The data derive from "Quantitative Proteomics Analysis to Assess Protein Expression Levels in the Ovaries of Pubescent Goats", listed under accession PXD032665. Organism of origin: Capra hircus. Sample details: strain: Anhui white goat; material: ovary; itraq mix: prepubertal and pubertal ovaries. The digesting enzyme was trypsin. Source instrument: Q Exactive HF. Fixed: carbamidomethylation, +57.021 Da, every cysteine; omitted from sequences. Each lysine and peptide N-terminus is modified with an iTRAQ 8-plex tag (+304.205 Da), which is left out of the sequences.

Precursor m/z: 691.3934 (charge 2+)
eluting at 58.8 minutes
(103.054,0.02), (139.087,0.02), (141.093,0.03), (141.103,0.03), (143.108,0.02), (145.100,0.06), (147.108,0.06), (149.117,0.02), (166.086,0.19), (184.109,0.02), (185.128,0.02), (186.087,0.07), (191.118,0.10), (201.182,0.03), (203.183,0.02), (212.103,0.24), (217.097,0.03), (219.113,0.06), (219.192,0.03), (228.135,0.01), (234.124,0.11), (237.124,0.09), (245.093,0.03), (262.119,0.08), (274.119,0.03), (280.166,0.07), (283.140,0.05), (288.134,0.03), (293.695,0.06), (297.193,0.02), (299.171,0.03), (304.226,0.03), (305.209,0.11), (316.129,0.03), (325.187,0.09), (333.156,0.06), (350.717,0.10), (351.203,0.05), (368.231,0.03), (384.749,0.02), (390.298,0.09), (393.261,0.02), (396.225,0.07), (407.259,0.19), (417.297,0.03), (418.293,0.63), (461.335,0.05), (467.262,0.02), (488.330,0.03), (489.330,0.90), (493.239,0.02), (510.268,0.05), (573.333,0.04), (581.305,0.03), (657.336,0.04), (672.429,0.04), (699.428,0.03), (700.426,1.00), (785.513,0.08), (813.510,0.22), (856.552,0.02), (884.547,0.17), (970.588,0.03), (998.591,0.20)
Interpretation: IAPNLANFAF
Assignment confidence: 99%
Modified residues: only the fixed ones
Molecular formula: C59[13C]7H100N15[15N]O16
Calculated mass: 1380.7708 Da
Precursor mass error: +1.0 ppm
Share of listed intensity explained: 78%
Backbone bonds with an ion: 8 of 9
Cleavage: one end was not made by the enzyme
Order taken from the database: P3-N4
What each peak is: y1 (166.086), int. PN-CO (184.109), int. LA (185.128), int. AN (186.087), int. PN (212.103), y2-H2O (219.113), int. NL (228.135), int. NF-CO (234.124), y2 (237.124), int. NF (262.119), int. APN (283.140), int. NLA (299.171), whole tag (305.209), int. PNL (325.187), int. ANF (333.156), a1 (390.298), int. APNL (396.225), b1 (418.293), a2 (461.335), b2 (489.330), int. PNLAN (510.268), int. PNLANF (657.336), a4 (672.429), b4 (700.426), a5 (785.513), b5 (813.510), a6 (856.552), b6 (884.547), b7 (998.591)